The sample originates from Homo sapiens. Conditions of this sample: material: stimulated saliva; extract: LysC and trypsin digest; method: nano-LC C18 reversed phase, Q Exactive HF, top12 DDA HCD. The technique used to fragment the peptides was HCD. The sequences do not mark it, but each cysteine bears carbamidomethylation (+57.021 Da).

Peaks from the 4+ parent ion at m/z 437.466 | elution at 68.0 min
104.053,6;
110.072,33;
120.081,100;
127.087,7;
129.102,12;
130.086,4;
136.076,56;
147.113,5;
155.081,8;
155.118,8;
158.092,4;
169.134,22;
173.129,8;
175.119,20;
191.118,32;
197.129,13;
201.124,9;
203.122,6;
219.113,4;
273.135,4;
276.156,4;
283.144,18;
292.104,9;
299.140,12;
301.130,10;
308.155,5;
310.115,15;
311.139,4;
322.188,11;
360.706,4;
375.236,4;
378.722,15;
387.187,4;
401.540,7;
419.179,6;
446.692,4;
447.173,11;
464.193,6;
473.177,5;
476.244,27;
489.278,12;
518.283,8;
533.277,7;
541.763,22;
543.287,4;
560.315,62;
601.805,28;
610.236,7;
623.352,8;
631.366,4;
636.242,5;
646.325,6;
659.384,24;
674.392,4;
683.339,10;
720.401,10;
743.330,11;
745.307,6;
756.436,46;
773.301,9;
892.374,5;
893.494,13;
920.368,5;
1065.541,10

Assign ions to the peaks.
175.12 -> y1 | 375.24 -> y3 | 489.28 -> y4 | 560.32 -> y5 | 659.38 -> y6 | 756.44 -> y7 | 378.72 -> y7 2+ | 893.49 -> y8 | 1065.54 -> y10 | 533.28 -> y10 2+ | 601.81 -> y11 2+ | 401.54 -> y11 3+ | 683.34 -> y12 2+ | 219.11 -> b2 | 158.09 -> y1-NH3 | 543.29 -> y5-NH3 | 191.12 -> a2 | 169.13 -> internal-PV-CO | 173.13 -> internal-SL-CO | 197.13 -> internal-PV | 201.12 -> internal-SL | 273.14 -> internal-YH-CO | 283.14 -> internal-FY-CO | 301.13 -> internal-YH | 310.12 -> internal-HGD | 311.14 -> internal-FY | 447.17 -> internal-HGDH | 464.19 -> internal-YYH | 473.18 -> internal-YHGD | 110.07 -> H immonium | 120.08 -> F immonium | 136.08 -> Y immonium

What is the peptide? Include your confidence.
AFYYHGDHPVANSLR (secure, 99%)

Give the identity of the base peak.
Ion F immonium is the peak at m/z 120.081: the immonium ion of phenylalanine.